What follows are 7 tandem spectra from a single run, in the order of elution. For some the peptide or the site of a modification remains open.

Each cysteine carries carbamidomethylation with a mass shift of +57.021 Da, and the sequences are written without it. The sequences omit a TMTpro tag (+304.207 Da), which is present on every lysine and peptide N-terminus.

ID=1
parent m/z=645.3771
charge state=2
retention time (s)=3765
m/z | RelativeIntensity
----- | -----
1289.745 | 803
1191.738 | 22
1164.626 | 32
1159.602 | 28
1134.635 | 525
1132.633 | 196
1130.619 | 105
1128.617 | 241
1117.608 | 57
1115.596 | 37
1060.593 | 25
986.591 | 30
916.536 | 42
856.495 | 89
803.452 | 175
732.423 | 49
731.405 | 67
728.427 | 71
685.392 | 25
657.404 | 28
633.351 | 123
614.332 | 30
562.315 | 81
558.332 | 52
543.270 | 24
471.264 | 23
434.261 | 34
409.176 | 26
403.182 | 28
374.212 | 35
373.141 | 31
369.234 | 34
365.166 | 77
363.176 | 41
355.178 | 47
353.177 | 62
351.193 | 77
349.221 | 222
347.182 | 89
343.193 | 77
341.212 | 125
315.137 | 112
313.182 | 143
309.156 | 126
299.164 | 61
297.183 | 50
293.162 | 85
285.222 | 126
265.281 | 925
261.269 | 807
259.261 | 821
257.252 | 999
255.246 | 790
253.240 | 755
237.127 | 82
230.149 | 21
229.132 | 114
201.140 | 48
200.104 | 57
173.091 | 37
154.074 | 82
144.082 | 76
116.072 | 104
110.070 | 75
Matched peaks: 374.212 is y_3 | 558.332 is y_5 | 657.404 is y_6 | 728.427 is y_7 | 856.495 is y_8 | 434.261 is b_1 | 562.315 is b_2 | 633.351 is b_3 | 732.423 is b_4 | 803.452 is b_5 | 916.536 is b_6 | 1289.745 is prec
Call: EQAVALAQR (prob. 0.90)

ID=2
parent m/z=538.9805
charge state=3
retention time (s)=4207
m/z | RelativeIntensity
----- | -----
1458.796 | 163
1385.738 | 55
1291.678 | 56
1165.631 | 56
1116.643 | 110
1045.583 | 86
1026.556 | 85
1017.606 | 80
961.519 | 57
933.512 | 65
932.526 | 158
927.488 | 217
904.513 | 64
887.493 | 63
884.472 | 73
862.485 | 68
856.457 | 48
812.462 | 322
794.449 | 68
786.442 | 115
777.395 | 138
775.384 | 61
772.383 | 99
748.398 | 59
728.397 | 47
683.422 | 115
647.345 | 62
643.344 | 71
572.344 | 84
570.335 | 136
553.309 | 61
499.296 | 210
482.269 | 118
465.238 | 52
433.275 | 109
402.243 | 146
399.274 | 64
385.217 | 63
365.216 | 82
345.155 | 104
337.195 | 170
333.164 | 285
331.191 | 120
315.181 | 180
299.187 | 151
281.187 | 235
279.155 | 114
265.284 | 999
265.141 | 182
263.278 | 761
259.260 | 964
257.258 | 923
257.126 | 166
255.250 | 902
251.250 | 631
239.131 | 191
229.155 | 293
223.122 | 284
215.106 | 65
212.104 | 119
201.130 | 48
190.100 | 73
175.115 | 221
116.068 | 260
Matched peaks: 402.243 is y_3 | 499.296 is y_4 | 570.335 is y_5 | 683.422 is y_6 | 812.462 is y_7 | 927.488 is y_8 | 1026.556 is y_9 | 433.275 is b_1 | 932.526 is b_5 | 1045.583 is b_6 | 1116.643 is b_7 | 385.217 is y_3-17 | 482.269 is y_4-17 | 553.309 is y_5-17 | 794.449 is y_7-18 | 1165.631 is y_10-17 | 572.344 is b_2-17 | 786.442 is b_4-17 | 904.513 is a_5 | 1017.606 is a_6
Call: QRVDEIAPNIR (prob. 0.99)

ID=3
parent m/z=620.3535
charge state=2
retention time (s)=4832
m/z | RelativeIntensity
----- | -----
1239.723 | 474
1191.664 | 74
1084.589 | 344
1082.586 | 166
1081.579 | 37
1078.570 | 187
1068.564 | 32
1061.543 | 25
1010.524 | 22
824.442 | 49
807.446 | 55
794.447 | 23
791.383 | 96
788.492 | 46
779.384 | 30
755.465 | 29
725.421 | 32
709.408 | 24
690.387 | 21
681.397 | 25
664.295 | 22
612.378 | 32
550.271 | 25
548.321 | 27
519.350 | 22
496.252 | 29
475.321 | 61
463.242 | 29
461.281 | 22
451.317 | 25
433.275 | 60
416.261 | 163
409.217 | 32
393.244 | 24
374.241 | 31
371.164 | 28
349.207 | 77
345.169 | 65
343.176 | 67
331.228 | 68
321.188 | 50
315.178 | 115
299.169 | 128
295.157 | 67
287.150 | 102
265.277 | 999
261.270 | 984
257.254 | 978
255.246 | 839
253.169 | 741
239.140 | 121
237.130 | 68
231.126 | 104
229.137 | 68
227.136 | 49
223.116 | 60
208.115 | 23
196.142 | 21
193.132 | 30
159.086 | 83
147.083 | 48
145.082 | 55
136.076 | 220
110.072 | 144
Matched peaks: 416.261 is y_3 | 807.446 is y_6 | 433.275 is b_1 | 709.408 is b_3 | 824.442 is b_4 | 136.076 is imm Y
Call: QYLDQIR (prob. 0.80)

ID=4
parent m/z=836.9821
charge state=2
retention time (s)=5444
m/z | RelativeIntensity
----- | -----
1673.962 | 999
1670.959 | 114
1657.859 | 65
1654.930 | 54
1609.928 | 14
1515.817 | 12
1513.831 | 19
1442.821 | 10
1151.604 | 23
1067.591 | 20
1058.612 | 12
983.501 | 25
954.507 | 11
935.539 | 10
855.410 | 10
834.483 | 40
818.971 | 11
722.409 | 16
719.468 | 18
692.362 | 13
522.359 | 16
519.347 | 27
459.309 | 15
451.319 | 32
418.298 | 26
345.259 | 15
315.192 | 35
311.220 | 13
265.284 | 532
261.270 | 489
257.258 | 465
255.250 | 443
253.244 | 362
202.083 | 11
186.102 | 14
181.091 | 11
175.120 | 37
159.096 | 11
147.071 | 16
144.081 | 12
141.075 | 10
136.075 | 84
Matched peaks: 451.319 is y_1 | 522.359 is y_2 | 954.507 is y_6 | 1067.591 is y_7 | 418.298 is b_1 | 519.347 is b_2 | 719.468 is b_4 | 834.483 is b_5 | 935.539 is b_6 | 1151.604 is b_8
Call: ITSIDTSEAK (prob. 0.90)

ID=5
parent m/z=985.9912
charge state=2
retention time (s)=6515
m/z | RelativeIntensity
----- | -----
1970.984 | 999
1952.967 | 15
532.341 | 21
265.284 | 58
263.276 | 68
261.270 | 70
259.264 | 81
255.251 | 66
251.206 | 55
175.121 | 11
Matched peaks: 175.121 is y_1 | 532.341 is b_2 | 1970.984 is prec
Call: QVPFTDMSEENITR (prob. 0.60)

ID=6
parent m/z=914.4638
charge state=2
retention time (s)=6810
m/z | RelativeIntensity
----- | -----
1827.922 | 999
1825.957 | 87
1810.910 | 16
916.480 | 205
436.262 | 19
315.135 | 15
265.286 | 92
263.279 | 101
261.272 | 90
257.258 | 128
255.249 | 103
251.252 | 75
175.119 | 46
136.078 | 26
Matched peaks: 175.119 is y_1 | 436.262 is b_1 | 1827.922 is prec | 136.078 is imm Y
Call: MVQNAEDVYEAVR (prob. 0.60)

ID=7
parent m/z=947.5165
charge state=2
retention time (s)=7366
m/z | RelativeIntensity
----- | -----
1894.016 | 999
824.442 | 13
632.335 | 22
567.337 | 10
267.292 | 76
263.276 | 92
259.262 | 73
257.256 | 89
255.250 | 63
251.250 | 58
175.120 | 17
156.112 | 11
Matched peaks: 175.120 is y_1 | 632.335 is y_6 | 567.337 is b_2 | 824.442 is b_4 | 1894.016 is prec
Call: YVQELPLDTDGALR (prob. 0.90)

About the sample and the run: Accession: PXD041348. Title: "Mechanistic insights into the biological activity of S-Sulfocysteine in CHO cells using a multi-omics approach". The biological source of the sample is Cricetulus griseus. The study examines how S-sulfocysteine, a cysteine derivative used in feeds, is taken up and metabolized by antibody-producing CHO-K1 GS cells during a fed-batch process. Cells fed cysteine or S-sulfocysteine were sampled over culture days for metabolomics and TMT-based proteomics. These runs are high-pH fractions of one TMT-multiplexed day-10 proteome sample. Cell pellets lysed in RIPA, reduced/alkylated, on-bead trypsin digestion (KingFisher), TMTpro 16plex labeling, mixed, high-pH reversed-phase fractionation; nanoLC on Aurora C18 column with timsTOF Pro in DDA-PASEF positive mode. The sample: run type: fraction series; strain: CHO-K1 GS; material: cells; extract: tryptic peptides, high pH reversed-phase fraction; fraction: fraction 2. Protease: trypsin. Tandem mass spectra were obtained on timsTOF Pro.